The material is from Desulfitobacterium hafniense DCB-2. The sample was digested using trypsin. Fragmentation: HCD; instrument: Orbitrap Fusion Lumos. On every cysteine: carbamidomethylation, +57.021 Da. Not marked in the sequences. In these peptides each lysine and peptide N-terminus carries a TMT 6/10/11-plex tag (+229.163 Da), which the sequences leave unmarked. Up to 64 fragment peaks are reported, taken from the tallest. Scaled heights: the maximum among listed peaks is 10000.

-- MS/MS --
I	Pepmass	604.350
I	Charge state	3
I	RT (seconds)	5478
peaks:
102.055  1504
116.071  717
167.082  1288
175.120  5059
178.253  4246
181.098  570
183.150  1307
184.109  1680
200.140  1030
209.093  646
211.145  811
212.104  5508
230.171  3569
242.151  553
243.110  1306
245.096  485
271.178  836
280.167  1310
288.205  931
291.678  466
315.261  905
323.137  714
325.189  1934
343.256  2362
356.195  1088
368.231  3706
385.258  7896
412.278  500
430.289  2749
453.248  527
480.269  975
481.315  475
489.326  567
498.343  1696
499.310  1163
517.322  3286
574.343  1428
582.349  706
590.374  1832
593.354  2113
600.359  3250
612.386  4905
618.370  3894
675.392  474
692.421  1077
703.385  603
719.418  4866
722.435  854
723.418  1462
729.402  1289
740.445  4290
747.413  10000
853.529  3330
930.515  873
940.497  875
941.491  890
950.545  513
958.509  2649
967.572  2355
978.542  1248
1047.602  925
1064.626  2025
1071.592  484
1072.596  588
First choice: LSSTEPNLQNIPIR (0.99)
Modified residues: only the fixed ones | Taxon: Desulfitobacterium hafniense | Neutral mass: 1810.028 Da
Labelled peaks: 747.413 = b5 | 385.258 = y3 | 212.104 = int(PN) | 175.120 = y1 | 612.386 = y5 | 719.418 = a5 | 740.445 = y6 | 618.370 = b4 | 368.231 = y3-NH3 | 230.171 = cleaved tag | 853.529 = y7 | 517.322 = b3 | 600.359 = b4-H2O | 430.289 = b2 | 958.509 = b7 | 343.256 = b1 | 967.572 = y8 | 1064.626 = y9 | 325.189 = int(PNL) | 590.374 = a4 | 498.343 = y4 | 184.109 = int(PN-CO) | 102.055 = Imm-E | 723.418 = y6-NH3 | 183.150 = int(IP-CO) | 243.110 = int(QN) | 729.402 = b5-H2O | 499.310 = b3-H2O | 356.195 = int(NLQ) | 288.205 = y2 | 1047.602 = y9-NH3 | 315.261 = a1 | 941.491 = b7-NH3 | 940.497 = b7-H2O | 930.515 = a7 | 271.178 = y2-NH3 | 211.145 = int(IP) | 1072.596 = b8 isotope | 489.326 = a3 | 242.151 = int(LQ) | 453.248 = int(PNLQ) | 950.545 = y8-NH3 | 412.278 = b2-H2O | 1071.592 = b8 | 481.315 = y4-NH3